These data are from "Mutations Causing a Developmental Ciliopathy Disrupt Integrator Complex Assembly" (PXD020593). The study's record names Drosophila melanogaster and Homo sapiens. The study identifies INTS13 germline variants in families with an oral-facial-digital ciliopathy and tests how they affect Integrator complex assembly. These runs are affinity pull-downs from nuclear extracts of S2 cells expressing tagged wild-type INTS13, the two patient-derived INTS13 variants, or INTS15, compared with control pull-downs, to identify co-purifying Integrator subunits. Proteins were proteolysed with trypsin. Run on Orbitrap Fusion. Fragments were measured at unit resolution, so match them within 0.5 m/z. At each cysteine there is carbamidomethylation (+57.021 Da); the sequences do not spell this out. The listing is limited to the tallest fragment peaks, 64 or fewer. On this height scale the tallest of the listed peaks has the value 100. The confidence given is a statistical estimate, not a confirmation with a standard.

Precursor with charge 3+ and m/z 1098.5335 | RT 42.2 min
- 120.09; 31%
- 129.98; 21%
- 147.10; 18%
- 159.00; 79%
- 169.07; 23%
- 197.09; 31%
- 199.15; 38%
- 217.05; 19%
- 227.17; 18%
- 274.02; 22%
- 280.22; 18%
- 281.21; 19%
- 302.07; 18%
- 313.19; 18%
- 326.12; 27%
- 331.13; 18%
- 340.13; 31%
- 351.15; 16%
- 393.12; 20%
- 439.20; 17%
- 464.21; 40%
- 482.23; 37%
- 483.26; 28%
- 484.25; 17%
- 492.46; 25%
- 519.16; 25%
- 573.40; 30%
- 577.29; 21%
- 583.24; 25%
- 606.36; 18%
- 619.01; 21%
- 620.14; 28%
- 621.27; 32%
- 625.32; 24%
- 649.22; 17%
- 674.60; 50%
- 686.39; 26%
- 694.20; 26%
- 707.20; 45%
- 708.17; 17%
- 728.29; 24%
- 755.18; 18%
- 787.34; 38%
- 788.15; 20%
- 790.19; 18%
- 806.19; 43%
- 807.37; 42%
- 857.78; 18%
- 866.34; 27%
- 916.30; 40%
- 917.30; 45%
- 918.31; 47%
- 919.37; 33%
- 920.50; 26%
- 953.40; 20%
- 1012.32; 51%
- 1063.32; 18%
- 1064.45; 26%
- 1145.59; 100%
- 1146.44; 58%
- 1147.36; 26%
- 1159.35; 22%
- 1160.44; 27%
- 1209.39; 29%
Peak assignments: 120.09 is F immonium | 129.98 is y1-NH3+ | 147.10 is y1+ | 159.00 is W immonium | 519.16 is y4+ | 573.40 is y10++ | 620.14 is y5+ | 694.20 is b12++ | 707.20 is y6+ | 708.17 is y6+ 13C | 728.29 is b6+ | 787.34 is b13++ | 806.19 is y7+ | 919.37 is y8+ | 1012.32 is b9+ | 1145.59 is y10+ | 1146.44 is y10+ 13C | 1159.35 is b10+
Shortlist:
* SDQLFHNGLFIDWLSEMDPEIVSTQLMK - probable, 90%
Mods: none
Molecular formula: C148H225N35O46S2
Monoisotopic mass: 3292.5784 Da
Matched intensity: 37%
Bond coverage: 12 of 27
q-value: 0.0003
Precursor neutral mass: 3292.579 Da
Order not fixed by the main ion series: S1-H6, N7-L9, I11-D12, L14-D18, P19-E20, Q25-M27